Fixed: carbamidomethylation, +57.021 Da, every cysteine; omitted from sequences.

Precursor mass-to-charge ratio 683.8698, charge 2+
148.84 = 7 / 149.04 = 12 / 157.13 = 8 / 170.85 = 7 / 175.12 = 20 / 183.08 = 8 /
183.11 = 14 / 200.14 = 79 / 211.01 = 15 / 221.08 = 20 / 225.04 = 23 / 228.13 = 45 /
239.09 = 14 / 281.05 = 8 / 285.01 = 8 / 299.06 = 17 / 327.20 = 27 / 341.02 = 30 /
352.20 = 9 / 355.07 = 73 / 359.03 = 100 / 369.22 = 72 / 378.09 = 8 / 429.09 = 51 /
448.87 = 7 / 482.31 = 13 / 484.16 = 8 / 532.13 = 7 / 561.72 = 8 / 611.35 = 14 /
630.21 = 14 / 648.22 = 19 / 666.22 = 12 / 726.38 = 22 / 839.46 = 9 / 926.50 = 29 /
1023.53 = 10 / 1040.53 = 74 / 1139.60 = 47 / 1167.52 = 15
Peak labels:
175.12  y1
369.22  y3
482.31  y4
611.35  y5
726.38  y6
839.46  y7
926.50  y8
1040.53  y9
1139.60  y10
228.13  b2
327.20  b3
352.20  y3-NH3
200.14  a2
Candidates, best first:
- NLVNSLDEIPPR: confident
Modified residues: none
Formula: C59H99N17O20
Explained intensity: 47%
Cleavages seen: 9 of 11
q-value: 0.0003
Order taken from the database: N1-L2

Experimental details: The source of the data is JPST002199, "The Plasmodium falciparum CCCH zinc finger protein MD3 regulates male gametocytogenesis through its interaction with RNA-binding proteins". Sample conditions: organism: Plasmodium falciparum. Protease: trypsin. Fragmentation was done with HCD.